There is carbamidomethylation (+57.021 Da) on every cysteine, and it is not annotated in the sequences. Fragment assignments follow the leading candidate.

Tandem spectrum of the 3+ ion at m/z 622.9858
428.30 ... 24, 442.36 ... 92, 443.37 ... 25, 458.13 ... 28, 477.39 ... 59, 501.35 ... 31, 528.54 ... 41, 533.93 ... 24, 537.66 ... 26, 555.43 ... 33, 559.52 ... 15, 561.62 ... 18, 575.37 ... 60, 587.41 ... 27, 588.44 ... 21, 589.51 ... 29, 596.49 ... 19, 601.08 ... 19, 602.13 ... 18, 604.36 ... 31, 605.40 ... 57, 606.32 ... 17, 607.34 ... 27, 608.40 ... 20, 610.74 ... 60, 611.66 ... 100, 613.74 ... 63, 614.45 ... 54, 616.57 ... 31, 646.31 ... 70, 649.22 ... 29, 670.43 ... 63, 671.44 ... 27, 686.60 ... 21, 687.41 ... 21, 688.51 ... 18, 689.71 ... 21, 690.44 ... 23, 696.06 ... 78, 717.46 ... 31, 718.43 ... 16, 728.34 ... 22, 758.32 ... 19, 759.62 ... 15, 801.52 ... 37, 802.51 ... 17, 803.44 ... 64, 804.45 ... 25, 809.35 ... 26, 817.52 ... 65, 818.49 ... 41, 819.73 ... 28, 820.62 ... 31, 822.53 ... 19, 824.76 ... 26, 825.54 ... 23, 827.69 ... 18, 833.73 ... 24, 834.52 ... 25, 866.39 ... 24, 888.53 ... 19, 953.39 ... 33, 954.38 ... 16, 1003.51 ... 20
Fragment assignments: {"589.51": "y5", "646.31": "y6", "809.35": "y7", "866.39": "y8", "953.39": "y9", "533.93": "y10^2", "696.06": "y13^2", "801.52": "b7", "458.13": "b8^2", "501.35": "b9^2", "611.66": "b11^2", "477.39": "b4 or y9^2", "802.51": "b7 13C", "954.38": "y9 13C"}
Matches:
- LSYLPNLLSGYGCNPAK	99%
Chemical formula: C84H131N21O25S
Explained intensity: 27%
Bond coverage: 7 of 16
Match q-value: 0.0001
Observed mass: 1865.936 Da
Order taken from the database: L1-L4, P5-L7, C13-K17

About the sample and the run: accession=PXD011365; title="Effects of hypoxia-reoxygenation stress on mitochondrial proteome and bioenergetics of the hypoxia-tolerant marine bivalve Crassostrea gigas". Sample from Magallana gigas. Digestion of the proteins employed trypsin. Fragments were measured at unit resolution, so match them within 0.5 m/z.